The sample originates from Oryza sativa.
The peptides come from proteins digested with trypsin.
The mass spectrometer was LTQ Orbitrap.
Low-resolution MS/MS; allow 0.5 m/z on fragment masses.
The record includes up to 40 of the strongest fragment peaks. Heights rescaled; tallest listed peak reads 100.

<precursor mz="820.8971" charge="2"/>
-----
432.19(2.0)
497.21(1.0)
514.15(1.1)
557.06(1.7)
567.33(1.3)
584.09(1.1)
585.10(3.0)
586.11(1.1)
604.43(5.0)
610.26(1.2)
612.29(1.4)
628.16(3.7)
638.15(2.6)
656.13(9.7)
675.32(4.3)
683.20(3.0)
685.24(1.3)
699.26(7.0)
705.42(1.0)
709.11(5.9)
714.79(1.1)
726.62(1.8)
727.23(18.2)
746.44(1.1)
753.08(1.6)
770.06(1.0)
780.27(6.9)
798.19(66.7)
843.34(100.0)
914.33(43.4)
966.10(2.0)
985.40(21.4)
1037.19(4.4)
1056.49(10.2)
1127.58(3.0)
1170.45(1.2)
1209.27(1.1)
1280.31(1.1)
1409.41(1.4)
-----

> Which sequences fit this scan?
LVDADAAAAPAAGDAEGR
Confidence: 0.99

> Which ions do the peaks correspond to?
y4 432.19
b6 585.10
y6 604.43
a7 628.16
b7-H2O 638.15
b7 656.13
y7 675.32
a8 699.26
b8-H2O 709.11
b8 727.23
b9-H2O 780.27
b9 798.19
y9 843.34
y10 914.33
y11 985.40
b12 1037.19
y12 1056.49
y13 1127.58

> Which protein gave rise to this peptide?
PWWP domain-containing protein (OsJ_18835, B9FJJ1), residues 24 to 41.

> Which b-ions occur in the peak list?
b6, b7, b8, b9 and b12.

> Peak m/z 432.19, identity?
mz=432.19; ion=y4; description=the last 4 residues (AEGR), charge 1+